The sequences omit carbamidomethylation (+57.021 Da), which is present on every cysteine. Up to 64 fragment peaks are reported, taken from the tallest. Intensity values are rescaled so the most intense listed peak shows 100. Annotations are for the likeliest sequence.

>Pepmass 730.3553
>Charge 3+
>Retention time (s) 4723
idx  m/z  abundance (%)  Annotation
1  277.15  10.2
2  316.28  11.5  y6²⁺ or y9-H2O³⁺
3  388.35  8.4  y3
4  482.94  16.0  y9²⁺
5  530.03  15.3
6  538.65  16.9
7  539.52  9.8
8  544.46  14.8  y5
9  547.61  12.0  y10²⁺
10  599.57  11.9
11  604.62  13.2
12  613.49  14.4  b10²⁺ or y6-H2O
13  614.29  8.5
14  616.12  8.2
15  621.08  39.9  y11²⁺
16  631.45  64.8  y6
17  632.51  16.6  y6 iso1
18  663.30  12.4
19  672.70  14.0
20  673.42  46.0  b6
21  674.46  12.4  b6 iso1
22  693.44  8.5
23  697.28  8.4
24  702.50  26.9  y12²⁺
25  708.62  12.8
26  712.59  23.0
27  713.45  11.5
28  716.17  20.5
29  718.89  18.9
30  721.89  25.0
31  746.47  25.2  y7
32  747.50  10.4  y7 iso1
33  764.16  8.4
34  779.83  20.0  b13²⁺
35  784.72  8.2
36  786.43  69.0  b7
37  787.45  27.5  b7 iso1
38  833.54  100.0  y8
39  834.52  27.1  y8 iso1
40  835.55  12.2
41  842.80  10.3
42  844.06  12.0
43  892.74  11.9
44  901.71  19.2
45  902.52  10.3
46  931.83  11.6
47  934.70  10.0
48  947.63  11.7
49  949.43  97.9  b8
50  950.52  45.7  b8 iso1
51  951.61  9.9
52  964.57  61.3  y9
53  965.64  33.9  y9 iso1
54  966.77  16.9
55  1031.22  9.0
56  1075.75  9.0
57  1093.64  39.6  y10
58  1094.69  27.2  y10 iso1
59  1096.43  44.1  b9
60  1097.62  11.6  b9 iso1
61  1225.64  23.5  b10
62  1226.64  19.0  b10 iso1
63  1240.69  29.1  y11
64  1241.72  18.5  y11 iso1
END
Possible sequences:
- TREGNDLYFEMSDSGVIKK, high
Chemical formula: C94H149N25O33S; Matched intensity: 71%; Cleavages seen: 10 of 18; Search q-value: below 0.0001; From protein: ATP synthase subunit beta (atpD, A6QIU7); Species: Staphylococcus aureus; Neutral mass: 2188.044 Da; Residues whose order the peaks leave open: T1-D6, G15-V16, I17-K19

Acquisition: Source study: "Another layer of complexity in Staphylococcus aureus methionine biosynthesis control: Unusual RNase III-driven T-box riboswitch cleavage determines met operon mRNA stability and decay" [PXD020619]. Material from Staphylococcus aureus subsp. aureus str. Newman was analysed. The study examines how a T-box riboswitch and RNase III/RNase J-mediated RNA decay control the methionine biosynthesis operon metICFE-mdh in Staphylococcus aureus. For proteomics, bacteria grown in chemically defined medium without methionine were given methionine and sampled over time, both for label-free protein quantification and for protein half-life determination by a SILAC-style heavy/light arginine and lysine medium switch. Enzyme: trypsin. Spectra were acquired by CID fragmentation. Expect fragment mass errors of up to 0.5 m/z.